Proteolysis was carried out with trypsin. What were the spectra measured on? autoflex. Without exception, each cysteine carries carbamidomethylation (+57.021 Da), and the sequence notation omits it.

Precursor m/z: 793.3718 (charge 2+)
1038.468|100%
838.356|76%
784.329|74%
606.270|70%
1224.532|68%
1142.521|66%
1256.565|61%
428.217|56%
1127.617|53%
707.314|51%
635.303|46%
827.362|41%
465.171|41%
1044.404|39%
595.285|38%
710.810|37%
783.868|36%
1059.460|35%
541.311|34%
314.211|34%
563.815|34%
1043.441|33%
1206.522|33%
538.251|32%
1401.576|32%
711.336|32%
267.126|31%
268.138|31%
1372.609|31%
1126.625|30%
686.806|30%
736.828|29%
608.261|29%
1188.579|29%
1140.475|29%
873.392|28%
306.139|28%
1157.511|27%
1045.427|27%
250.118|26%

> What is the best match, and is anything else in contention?
1. LTFGESLMTHAMTF, probability 0.99

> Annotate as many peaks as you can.
y5 (606.270), b6 (635.303), y6 (707.314), y13(2+) (736.828), y7 (838.356), y9 (1038.468), b11 (1188.579), y11-18 (1206.522), y11 (1224.532)

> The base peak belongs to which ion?
Peak at m/z 1038.468, assigned y9: the last 9 residues (SLMTHAMTF), charge 1+.

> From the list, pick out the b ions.
b6 and b11.

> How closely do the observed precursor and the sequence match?
With a calculated m/z of 793.3731, the error comes to -1.6 ppm.

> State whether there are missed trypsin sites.
Count: 0.